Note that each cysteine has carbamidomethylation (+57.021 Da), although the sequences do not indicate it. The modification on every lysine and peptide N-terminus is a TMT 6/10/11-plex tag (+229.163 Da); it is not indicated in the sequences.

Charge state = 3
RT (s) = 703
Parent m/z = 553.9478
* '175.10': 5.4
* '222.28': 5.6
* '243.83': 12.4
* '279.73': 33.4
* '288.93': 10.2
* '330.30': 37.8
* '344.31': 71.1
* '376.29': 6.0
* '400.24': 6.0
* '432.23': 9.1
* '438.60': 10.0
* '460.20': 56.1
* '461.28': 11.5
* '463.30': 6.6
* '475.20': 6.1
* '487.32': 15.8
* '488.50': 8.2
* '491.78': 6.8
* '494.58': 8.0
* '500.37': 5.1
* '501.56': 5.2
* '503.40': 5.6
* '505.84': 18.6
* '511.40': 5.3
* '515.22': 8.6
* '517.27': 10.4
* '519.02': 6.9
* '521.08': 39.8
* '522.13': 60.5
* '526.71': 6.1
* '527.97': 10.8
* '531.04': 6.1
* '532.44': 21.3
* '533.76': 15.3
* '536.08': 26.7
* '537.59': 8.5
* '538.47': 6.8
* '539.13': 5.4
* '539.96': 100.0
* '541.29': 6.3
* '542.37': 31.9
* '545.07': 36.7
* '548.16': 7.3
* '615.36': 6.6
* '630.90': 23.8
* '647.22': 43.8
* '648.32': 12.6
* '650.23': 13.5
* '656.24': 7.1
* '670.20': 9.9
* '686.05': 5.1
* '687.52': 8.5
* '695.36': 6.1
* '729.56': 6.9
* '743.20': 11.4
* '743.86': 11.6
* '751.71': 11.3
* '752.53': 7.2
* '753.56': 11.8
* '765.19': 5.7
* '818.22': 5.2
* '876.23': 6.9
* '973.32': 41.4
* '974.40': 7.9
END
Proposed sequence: GRDEPPESYPQR - high
Chemical formula: C68[13C]4H111N20[15N]O24
Theoretical neutral mass: 1658.8215 Da
Mass error: +0.0 ppm
Bonds covered: 7 of 11
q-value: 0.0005
Protein: eIF-2-alpha kinase GCN2 (EIF2AK4, Q9P2K8)
Position in protein: 11-22
Taxon: Homo sapiens
Ion assignments:
175.10 y1
222.28 b2 2+
279.73 b3 2+
344.31 b4 2+
400.24 y3
432.23 b6-H2O 2+
438.60 y7 2+
487.32 y8 2+
505.84 b7 2+
541.29 b3-NH3
548.16 precursor-H2O 3+
630.90 b9 2+
650.23 y5
670.20 b4-NH3 or b10-H2O 2+
687.52 y11 2+ or b4
743.86 b11 2+
973.32 y8
974.40 y8 13C

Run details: Sample source (organism): Homo sapiens. Sample conditions: run type: fraction series; material: hiPSC-derived pancreatic endocrine cells and adult pancreatic islets (mixed in TMT pool); extract: basic pH reversed-phase peptide fraction. The digesting enzyme was trypsin. Setup: Orbitrap Fusion, CID. Low-resolution MS/MS; allow 0.5 m/z on fragment masses.